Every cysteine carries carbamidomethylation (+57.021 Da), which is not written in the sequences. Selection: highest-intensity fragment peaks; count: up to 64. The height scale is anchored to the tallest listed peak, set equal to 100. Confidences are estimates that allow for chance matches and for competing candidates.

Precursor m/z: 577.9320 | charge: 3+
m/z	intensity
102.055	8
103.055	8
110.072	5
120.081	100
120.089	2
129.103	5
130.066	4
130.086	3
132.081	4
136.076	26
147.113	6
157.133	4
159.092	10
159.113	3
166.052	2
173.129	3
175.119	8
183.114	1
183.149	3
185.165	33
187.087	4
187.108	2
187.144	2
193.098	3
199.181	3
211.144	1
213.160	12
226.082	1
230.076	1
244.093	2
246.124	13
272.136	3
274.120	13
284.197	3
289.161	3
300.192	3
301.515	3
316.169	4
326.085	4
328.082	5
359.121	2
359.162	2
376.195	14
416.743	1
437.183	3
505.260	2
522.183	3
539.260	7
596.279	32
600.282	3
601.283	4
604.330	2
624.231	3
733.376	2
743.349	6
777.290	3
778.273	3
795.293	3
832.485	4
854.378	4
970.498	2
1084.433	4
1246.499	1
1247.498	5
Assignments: [(120.081, "imm(F)"), (185.165, "a2+"), (596.279, "y5+"), (136.076, "imm(Y)"), (376.195, "y3+"), (246.124, "internal SW-CO"), (274.120, "internal SW"), (213.160, "b2+"), (159.092, "imm(W)"), (175.119, "y1+"), (539.260, "y4+"), (743.349, "y6+"), (854.378, "y7+"), (159.113, "internal VS-CO"), (289.161, "y2+"), (300.192, "b3+"), (272.136, "y2-NH3+"), (437.183, "internal SWY"), (187.108, "internal VS"), (230.076, "internal DN"), (226.082, "internal NE(-h2o)")]
Interpretation: LVSWYDNE(-h2o)FGYSNR (50%); LVSWYD(-h2o)NEFGYSNR (25%); LVS(-h2o)WYDNEFGYSNR (10%)
The peaks do not settle the modification site.
Measured neutral mass: 1730.774 Da

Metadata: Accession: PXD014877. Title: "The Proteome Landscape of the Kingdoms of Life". Experimental condition: organism: Gallus gallus; fraction: high-pH fraction 7. Cleaved with trypsin. MS instrument: Q Exactive | fragmentation: HCD.